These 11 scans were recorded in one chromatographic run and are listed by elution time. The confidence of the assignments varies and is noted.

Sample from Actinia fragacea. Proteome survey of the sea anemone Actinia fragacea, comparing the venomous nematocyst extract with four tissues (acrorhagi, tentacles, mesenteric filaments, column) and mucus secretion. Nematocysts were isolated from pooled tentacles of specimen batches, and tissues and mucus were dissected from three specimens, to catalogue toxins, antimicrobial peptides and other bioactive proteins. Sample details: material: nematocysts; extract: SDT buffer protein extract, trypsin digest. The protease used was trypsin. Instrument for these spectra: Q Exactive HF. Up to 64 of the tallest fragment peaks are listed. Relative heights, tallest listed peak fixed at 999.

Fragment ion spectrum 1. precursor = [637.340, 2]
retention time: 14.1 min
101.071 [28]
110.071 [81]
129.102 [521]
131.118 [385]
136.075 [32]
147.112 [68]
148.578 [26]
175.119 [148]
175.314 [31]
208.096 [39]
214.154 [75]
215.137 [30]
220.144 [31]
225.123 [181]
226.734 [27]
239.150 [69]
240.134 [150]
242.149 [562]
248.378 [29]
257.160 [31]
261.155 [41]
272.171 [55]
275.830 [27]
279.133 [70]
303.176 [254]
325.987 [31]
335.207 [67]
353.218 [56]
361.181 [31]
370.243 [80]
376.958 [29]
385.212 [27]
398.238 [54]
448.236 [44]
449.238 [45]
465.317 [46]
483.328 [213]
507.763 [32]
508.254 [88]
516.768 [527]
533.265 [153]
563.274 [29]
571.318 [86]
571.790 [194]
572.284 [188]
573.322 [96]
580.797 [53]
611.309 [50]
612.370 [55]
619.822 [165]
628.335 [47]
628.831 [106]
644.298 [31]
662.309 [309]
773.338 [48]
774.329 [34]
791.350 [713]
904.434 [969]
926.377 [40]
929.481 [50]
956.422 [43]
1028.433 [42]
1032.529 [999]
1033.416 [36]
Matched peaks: none
Candidates, best first: unknown

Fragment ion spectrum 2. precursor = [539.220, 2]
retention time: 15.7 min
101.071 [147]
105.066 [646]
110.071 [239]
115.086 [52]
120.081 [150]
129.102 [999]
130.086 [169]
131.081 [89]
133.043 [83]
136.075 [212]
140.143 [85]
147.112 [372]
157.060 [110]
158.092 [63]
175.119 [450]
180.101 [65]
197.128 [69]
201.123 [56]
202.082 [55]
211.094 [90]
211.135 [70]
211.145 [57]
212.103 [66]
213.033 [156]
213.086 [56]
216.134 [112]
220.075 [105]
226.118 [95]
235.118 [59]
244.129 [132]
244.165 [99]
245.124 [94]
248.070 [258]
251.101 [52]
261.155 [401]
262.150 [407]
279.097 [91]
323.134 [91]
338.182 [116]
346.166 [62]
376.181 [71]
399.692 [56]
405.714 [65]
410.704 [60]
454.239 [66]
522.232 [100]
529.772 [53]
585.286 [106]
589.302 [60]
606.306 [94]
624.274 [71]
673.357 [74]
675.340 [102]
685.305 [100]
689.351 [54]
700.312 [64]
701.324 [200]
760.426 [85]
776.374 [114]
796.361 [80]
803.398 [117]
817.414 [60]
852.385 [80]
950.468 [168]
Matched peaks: none
Candidates, best first: no reliable match

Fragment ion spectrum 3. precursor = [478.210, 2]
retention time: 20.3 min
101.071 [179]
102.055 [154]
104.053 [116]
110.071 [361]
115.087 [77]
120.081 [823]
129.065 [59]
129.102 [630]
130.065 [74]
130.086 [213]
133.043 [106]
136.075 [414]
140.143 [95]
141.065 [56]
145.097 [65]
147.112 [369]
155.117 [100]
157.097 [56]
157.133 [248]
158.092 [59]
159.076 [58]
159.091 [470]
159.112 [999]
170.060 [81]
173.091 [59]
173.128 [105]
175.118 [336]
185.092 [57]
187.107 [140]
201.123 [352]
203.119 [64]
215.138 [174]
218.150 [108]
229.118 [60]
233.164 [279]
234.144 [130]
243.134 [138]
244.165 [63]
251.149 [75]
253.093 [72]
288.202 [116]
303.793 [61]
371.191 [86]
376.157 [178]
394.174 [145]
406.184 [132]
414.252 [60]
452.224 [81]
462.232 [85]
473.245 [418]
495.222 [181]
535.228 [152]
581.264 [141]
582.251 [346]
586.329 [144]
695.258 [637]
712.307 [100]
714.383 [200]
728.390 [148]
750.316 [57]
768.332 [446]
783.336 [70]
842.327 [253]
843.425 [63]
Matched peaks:
| m/z | ion |
|---|---|
| 175.118 | y1 +R |
| 406.184 | y3 +AC[Carbamidomethyl] |
| 535.228 | y4 +E |
| 695.258 | y5 +C[Carbamidomethyl] |
| 842.327 | y6 +F |
| 158.092 | y1-NH3 |
| 233.164 | a2 |
| 102.055 | E immonium |
| 120.081 | F immonium |
| 133.043 | C(cam) immonium |
Candidates, best first:
* IFC[Carbamidomethyl]EAC[Carbamidomethyl]R - 85%

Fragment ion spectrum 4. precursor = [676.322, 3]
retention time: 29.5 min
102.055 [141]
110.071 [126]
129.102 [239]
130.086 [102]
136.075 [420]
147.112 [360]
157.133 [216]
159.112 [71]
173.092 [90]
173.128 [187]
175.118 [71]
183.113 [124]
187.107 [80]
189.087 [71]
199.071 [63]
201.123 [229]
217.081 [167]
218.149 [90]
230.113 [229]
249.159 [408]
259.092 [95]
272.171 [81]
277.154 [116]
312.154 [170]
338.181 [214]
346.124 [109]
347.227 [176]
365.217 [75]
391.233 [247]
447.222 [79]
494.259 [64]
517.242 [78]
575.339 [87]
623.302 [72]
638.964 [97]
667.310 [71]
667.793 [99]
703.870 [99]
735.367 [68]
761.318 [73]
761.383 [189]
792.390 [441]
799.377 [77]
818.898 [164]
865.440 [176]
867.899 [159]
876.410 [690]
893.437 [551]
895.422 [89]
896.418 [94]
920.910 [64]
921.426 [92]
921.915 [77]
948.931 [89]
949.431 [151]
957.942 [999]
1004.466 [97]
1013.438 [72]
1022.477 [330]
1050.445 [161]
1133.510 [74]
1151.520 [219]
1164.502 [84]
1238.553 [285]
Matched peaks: none
Candidates, best first: not identified

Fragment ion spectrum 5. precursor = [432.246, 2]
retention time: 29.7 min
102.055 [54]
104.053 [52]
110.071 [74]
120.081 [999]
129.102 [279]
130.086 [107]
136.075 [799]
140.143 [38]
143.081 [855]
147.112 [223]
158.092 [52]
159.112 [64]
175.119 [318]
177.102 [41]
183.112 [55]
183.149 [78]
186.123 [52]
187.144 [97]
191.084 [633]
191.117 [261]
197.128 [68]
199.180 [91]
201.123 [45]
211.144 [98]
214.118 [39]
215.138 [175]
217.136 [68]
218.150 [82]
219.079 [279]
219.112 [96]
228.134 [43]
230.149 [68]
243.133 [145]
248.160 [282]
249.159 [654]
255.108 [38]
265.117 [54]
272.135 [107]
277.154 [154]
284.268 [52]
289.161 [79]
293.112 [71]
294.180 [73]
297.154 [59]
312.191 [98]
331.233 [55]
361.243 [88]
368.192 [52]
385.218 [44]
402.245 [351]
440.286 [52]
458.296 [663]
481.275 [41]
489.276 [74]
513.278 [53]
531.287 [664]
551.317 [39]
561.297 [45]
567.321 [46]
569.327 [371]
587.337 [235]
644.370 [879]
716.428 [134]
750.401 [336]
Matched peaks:
| m/z | ion |
|---|---|
| 147.112 | y1 +K |
| 248.160 | y2 +T |
| 361.243 | y3 +L |
| 458.296 | y4 +P |
| 587.337 | y5 +E |
| 750.401 | y6 +Y |
| 277.154 | b2 +LY |
| 129.102 | y1-H2O |
| 130.086 | y1-NH3 |
| 230.149 | y2-H2O |
| 440.286 | y4-H2O |
| 569.327 | y5-H2O |
| 249.159 | a2 |
| 294.180 | int PLT-H2O |
| 312.191 | int PLT |
| 102.055 | E immonium |
| 136.075 | Y immonium |
Candidates, best first:
* LYEPLTK - 98%

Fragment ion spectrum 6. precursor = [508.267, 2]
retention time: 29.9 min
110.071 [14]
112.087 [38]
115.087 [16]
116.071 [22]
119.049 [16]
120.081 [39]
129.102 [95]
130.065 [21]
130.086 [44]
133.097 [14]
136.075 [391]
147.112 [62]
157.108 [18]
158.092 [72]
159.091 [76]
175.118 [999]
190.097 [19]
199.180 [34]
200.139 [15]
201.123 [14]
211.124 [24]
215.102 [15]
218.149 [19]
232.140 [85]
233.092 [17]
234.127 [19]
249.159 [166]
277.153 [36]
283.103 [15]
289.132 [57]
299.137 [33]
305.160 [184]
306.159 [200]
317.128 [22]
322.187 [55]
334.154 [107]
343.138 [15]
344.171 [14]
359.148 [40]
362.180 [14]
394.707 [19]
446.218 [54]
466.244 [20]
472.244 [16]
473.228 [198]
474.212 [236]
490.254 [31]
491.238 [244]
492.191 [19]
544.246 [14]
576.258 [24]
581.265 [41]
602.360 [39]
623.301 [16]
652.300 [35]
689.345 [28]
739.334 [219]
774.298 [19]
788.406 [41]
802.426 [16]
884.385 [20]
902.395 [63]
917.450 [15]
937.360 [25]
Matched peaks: none
Candidates, best first: no confident match

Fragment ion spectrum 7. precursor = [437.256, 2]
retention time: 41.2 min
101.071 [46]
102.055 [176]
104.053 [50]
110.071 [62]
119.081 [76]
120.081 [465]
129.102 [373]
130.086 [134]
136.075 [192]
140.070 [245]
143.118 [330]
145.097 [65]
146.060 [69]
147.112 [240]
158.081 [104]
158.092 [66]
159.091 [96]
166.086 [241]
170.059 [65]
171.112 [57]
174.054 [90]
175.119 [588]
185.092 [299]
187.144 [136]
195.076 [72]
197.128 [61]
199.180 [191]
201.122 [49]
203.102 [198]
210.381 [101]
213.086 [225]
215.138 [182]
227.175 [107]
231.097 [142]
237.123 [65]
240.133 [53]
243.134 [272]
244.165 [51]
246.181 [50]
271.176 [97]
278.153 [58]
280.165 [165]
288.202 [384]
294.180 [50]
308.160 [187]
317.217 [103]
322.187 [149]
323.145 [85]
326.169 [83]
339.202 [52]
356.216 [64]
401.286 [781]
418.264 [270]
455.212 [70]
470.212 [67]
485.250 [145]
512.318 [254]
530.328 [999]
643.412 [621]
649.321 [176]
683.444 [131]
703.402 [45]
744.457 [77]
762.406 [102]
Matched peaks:
| m/z | ion |
|---|---|
| 175.119 | y1 +R |
| 288.202 | y2 +I |
| 401.286 | y3 +L |
| 530.328 | y4 +E |
| 643.412 | y5 +L |
| 744.457 | y6 +T |
| 231.097 | b2 +ET |
| 158.092 | y1-NH3 |
| 271.176 | y2-NH3 |
| 512.318 | y4-H2O |
| 213.086 | b2-H2O |
| 326.169 | b3-H2O |
| 455.212 | b4-H2O |
| 102.055 | a1 |
| 203.102 | a2 |
| 187.144 | int TL-CO |
| 197.128 | int TL-H2O |
| 199.180 | int LI-CO |
| 215.138 | int TL |
| 227.175 | int LI |
| 243.134 | int LE |
| 356.216 | int LEL |
Candidates, best first:
* ETLELIR - 98%

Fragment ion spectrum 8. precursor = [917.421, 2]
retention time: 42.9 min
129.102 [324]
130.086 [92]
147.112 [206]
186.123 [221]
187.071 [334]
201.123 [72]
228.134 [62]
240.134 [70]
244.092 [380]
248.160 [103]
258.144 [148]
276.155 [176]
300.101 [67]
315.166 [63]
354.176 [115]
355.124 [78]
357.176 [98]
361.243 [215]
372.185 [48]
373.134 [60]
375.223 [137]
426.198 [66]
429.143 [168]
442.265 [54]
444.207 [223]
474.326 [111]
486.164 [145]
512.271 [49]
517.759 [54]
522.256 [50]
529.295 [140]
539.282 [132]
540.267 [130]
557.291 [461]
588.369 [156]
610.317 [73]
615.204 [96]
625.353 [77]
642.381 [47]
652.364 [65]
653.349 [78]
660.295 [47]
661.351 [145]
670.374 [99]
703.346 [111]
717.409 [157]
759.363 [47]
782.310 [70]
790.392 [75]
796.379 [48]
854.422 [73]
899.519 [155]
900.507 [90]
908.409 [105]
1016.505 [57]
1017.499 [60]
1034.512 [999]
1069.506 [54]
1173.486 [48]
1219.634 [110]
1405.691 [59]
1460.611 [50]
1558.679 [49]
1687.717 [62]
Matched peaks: none
Candidates, best first: no confident match

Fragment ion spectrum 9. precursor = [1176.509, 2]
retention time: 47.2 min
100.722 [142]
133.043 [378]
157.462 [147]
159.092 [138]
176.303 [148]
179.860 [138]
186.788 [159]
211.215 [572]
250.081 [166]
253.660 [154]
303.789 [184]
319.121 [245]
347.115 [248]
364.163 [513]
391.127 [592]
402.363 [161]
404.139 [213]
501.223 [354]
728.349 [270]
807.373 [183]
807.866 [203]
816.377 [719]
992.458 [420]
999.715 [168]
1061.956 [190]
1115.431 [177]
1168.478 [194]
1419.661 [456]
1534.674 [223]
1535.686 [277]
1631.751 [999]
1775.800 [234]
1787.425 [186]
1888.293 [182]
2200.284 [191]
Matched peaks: none
Candidates, best first: none found

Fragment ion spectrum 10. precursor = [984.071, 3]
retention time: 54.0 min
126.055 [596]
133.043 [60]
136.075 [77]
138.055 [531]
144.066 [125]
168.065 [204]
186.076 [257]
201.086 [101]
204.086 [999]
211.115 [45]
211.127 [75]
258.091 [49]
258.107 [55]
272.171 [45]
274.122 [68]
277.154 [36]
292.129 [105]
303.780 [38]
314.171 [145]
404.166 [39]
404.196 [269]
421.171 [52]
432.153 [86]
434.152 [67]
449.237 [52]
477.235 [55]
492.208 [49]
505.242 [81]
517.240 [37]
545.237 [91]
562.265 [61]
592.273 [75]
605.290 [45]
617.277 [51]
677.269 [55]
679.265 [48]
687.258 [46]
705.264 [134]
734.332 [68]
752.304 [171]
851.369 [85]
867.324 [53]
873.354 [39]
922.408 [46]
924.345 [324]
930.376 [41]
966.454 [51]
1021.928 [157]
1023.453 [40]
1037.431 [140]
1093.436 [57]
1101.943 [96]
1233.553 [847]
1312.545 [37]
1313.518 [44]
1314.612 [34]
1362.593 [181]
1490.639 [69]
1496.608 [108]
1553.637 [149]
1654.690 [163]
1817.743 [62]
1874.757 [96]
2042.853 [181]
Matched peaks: none
Candidates, best first: unassigned

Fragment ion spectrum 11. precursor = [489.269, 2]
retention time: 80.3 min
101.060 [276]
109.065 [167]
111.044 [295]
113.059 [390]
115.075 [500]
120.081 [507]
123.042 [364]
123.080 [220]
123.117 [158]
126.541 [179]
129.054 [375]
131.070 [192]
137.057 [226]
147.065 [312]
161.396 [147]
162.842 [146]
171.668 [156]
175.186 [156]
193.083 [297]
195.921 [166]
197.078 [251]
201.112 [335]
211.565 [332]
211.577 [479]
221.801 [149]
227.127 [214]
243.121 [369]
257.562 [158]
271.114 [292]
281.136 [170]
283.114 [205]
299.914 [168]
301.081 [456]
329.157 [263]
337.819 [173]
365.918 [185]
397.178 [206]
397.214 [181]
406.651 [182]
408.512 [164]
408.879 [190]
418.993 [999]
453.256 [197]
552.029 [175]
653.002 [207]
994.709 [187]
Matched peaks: none
Candidates, best first: none found